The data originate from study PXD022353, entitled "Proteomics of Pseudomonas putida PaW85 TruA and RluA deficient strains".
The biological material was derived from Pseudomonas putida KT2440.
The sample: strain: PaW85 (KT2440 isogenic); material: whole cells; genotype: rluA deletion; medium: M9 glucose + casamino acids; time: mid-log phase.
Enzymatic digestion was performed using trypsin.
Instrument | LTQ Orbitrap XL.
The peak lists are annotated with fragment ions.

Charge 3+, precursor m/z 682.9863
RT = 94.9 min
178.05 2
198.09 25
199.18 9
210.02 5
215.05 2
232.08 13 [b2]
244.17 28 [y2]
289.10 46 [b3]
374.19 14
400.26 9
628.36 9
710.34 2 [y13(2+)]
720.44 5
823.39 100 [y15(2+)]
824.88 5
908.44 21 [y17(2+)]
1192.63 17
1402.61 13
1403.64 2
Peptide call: AC[Carbamidomethyl]GLPEGQ[Deamidated]GVRPGAYC[Carbamidomethyl]EPK - 75% / anything else - 25%
Measured neutral mass: 2045.937 Da